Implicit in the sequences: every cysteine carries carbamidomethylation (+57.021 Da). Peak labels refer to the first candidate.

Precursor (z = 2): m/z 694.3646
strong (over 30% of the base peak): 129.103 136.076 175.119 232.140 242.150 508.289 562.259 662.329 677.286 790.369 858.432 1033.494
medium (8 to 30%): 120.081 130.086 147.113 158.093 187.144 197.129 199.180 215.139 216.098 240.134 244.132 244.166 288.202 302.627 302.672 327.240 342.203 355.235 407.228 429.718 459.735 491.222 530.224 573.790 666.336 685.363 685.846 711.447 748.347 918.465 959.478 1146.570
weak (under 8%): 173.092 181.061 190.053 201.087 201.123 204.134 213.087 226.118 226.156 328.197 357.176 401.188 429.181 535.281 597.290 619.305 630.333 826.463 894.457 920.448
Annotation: 175.119 = y1 +R; 232.140 = y2 +G; 491.222 = y5 +GSD; 562.259 = y6 +A; 677.286 = y7 +D; 790.369 = y8 +L; 918.465 = y9 +K; 459.735 = y9++; 1033.494 = y10 +D; 1146.570 = y11 +I; 573.790 = y11++; 630.333 = y12++ +L; 242.150 = b3 +GAL; 355.235 = b4 +I; 711.447 = b7 +DKL; 826.463 = b8 +D; 158.093 = y1-NH3; 327.240 = a4; 685.363 = prec-H2O++; 685.846 = prec-NH3++; 216.098 = int AGS; 342.203 = int LID; 357.176 = int LDAG
Top hit: GALIDKLDAGSDGR
Confidence: secure
Other contenders: none in contention
Mods: none
Chemical formula: C57H98N18O22
Calculated monoisotopic mass: 1386.7103 Da
Precursor error: +3.1 ppm
Explained intensity: 49%
Bonds covered: 10 of 13
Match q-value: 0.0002
Observed mass: 1386.715 Da

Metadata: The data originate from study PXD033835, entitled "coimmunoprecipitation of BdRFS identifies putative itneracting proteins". Taxon: Brachypodium distachyon. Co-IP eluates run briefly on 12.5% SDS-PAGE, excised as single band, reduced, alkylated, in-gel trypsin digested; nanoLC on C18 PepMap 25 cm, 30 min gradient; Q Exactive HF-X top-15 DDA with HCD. Protease: trypsin. Method used for fragmentation: HCD.